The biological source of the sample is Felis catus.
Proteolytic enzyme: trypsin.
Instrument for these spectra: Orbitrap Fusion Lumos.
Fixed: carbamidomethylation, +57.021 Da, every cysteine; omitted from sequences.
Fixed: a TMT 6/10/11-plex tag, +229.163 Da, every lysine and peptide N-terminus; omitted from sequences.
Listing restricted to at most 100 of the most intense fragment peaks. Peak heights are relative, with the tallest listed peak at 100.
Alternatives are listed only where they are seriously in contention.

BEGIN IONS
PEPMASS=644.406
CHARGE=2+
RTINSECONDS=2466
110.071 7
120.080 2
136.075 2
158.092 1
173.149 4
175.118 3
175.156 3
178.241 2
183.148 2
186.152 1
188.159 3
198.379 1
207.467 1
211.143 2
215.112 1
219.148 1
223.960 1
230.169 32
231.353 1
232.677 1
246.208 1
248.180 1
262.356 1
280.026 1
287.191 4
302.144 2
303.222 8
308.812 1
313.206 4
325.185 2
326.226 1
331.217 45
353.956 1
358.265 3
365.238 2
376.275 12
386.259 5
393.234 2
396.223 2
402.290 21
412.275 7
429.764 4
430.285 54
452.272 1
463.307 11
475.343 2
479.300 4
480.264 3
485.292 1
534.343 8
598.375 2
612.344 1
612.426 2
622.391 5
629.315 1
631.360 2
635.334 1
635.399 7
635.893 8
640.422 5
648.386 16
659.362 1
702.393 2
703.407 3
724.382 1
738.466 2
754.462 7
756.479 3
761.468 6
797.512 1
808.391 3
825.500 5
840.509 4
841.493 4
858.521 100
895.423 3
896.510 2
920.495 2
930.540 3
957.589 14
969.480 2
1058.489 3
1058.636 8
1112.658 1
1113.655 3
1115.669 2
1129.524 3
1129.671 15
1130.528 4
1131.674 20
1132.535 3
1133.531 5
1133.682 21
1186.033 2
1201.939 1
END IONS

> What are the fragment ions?
183.148 internal-PL-CO, 211.143 internal-PL, 230.169 whole tag, 303.222 a1, 325.185 internal-PLN, 331.217 b1, 358.265 y1-H2O, 376.275 y1, 396.223 internal-PLNA, 402.290 a2, 412.275 b2-H2O, 429.764 y6²⁺, 430.285 b2, 463.307 y2, 479.300 y7²⁺, 534.343 y3, 612.426 a4, 631.360 y4-NH3, 635.399 prec-H2O²⁺, 635.893 prec-NH3²⁺, 640.422 b4, 648.386 y4, 754.462 b5, 761.468 y5, 825.500 b6, 840.509 y6-H2O, 841.493 y6-NH3, 858.521 y6, 957.589 y7

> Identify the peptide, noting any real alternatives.
TVPLNASK
Probability correct: 0.99

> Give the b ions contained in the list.
b1, b2, b4, b5 and b6.

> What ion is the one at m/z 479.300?
Peak m/z 479.300 -> y7²⁺: the last 7 residues (VPLNASK), charge 2+.